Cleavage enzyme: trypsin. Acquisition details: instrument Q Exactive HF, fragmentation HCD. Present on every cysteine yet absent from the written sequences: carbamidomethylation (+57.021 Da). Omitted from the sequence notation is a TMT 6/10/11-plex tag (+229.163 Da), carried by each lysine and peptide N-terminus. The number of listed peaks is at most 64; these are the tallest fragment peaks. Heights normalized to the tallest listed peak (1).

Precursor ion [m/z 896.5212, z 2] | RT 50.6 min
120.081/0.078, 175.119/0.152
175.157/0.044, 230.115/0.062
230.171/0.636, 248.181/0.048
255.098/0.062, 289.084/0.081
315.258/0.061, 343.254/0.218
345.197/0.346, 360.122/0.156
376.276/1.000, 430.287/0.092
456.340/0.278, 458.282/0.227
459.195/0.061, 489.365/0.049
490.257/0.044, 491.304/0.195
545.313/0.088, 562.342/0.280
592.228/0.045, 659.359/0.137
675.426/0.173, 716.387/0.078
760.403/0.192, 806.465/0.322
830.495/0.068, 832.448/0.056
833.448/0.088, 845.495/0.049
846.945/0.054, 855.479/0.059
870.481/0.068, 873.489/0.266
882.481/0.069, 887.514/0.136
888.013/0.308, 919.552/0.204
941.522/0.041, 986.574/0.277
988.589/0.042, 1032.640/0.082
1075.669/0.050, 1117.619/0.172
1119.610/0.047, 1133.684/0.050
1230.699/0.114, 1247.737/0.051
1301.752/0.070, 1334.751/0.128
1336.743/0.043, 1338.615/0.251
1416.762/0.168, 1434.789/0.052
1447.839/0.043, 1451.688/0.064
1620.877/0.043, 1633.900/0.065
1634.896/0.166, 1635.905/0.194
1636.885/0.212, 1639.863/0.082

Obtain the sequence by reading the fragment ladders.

The precursor's neutral mass is 1791.028 Da, given m/z 896.5212 and charge 2+.

y series, read from the C-terminus, starting from water plus a proton (19.018):
y1 376.276: +357.258 = K(+229.16)
y2 491.304: +115.028 = D
y3 562.342: +71.038 = A
y4 675.426: +113.084 = L/I
y5 806.465: +131.039 = M
y6 919.552: +113.087 = L/I
y7 1032.640: +113.088 = L/I
y8 1133.684: +101.044 = T
y9 1247.737: +114.053 = N
y10 1334.751: +87.014 = S
y11 1447.839: +113.088 = L/I
Intact peptide (MH+) less the final y ion: 344.20 = D with the terminal +229.16

The b-ion series, read from the N-terminus, with a start of 1.007 (one proton):
b1 345.197: +344.190 = D with the terminal +229.16
b2 458.282: +113.085 = L/I
b3 545.313: +87.031 = S
b4 659.359: +114.046 = N
b5 760.403: +101.044 = T
b6 873.489: +113.086 = L/I
b7 986.574: +113.085 = L/I
b8 1117.619: +131.045 = M
b9 1230.699: +113.080 = L/I
b 1416.762: +186.063 = a gap that could be W, or A + D, or E + G
From the end of the b ladder to the whole peptide (MH+, less water): 357.26 = K(+229.16)

Assigned peptide DISNTLIMLADK, theoretical mass 1791.022 Da. Caveat: nothing in these steps tells L from I.

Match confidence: 0.99
Ions assigned: 376.276 y(1), 491.304 y(2), 562.342 y(3), 675.426 y(4), 806.465 y(5), 919.552 y(6), 1032.640 y(7), 1133.684 y(8), 1247.737 y(9), 1334.751 y(10), 1447.839 y(11), 345.197 b(1), 458.282 b(2), 545.313 b(3), 659.359 b(4), 760.403 b(5), 873.489 b(6), 986.574 b(7), 1117.619 b(8), 1230.699 b(9), 1416.762 b(11), 855.479 b(6)-H2O, 430.287 a(2), 845.495 a(6), 887.514 p-H2O²⁺, 888.013 p-NH3²⁺, 230.171 whole tag